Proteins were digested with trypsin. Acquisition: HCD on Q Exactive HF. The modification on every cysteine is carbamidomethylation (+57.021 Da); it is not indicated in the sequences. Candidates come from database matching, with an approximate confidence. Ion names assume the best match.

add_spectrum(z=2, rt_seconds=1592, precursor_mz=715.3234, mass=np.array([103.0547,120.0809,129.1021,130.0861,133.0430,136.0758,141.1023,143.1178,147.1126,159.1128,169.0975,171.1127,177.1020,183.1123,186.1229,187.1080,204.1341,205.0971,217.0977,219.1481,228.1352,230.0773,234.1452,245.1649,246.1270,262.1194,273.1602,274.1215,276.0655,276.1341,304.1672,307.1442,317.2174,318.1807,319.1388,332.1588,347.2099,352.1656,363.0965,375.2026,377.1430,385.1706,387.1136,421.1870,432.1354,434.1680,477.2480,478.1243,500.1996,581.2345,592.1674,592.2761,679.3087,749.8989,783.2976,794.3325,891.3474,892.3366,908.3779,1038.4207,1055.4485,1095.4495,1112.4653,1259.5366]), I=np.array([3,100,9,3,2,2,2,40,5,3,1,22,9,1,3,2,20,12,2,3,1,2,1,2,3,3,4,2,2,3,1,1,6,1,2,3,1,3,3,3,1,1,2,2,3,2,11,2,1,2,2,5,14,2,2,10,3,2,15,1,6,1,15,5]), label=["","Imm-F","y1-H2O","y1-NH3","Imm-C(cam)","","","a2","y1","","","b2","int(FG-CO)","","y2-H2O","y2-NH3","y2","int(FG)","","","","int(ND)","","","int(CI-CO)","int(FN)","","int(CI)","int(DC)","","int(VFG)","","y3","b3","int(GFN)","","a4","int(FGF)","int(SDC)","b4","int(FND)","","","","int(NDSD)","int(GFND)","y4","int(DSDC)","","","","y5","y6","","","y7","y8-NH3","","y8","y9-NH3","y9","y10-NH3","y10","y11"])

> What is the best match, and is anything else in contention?
AVFGFNDSDCIGK
Posterior probability: 99%

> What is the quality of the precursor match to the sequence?
That is an error of -1.5 ppm, since the calculated m/z is 715.3245.